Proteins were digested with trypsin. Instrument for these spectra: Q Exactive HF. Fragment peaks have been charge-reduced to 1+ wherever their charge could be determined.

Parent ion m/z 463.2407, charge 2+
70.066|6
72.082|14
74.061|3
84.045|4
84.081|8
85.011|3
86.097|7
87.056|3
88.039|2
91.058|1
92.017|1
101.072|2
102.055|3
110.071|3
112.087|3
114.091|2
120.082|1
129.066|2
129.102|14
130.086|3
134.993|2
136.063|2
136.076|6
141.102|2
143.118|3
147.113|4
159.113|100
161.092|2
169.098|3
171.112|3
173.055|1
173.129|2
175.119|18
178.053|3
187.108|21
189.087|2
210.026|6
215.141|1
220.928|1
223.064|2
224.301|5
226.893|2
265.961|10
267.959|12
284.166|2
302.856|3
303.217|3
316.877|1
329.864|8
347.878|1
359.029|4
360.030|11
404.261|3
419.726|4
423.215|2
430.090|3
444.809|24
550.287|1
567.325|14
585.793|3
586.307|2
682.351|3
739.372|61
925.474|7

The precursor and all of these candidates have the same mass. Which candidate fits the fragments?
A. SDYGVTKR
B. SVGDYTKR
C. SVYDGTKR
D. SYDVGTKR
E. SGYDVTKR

Candidate B.

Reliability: 99%
Interpreted peaks: 72.082 V immonium; 74.061 T immonium; 84.081 K-NH3 immonium; 88.039 D immonium; 112.087 R-NH3 immonium; 136.076 Y immonium; 159.113 a2; 169.098 b2-H2O; 173.055 internal GD; 175.119 y1; 187.108 b2; 284.166 y4++; 303.217 y2; 404.261 y3; 419.726 y7++; 567.325 y4; 682.351 y5; 739.372 y6; 925.474 parent